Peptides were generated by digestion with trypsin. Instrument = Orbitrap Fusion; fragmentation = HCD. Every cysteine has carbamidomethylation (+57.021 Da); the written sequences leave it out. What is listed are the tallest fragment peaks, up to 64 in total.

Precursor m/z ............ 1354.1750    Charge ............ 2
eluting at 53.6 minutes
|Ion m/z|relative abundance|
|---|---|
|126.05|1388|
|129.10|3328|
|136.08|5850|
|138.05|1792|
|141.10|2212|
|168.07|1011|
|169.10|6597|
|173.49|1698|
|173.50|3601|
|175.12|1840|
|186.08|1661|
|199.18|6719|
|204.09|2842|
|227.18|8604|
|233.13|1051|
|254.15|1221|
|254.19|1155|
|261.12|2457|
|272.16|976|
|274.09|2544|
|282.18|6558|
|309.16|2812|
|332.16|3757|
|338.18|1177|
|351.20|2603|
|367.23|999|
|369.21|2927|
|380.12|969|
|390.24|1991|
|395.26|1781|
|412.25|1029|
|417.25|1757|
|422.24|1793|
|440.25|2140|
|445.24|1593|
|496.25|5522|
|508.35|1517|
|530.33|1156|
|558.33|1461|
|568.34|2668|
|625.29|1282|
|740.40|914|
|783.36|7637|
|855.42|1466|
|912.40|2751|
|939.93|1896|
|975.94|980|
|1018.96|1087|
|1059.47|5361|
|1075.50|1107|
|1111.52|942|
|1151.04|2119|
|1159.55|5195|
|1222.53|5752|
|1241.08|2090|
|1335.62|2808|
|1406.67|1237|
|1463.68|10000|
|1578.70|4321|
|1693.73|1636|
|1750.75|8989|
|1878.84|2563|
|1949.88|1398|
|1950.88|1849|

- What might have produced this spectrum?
  ILYPALSAKGDDGALYFEGTEGTYR
P(correct): 99%

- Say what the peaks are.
  imm Y 136.08, int PA-CO 141.10, int PA 169.10, y1 175.12, a2 199.18, b2 227.18, int YP-CO 233.13, int ALS-H2O 254.15, int YP 261.12, int ALS 272.16, int PAL 282.18, int YPA 332.16, y2 338.18, int PALS 369.21, b3 390.24, int PALSA 440.25, int LYPA 445.24, y4 496.25, a5 530.33, b5 558.33, int PALSAK 568.34, y5 625.29, y7 783.36, y8 912.40, y17++ 939.93, y19++ 1018.96, y9 1059.47, y20++ 1075.50, y22-NH3++ 1151.04, y22++ 1159.55, y10 1222.53, y23++ 1241.08, y11 1335.62, y12 1406.67, y13 1463.68, y14 1578.70, y15 1693.73, y16 1750.75, y17 1878.84, y18 1949.88, y18 isotope 1950.88

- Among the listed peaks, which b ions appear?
  b2, b3 and b5.

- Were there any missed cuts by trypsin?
  1, after K9.

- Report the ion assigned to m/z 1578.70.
  The ion y14 gives the peak at m/z 1578.70; it corresponds to the last 14 residues (DGALYFEGTEGTYR), charge 1+.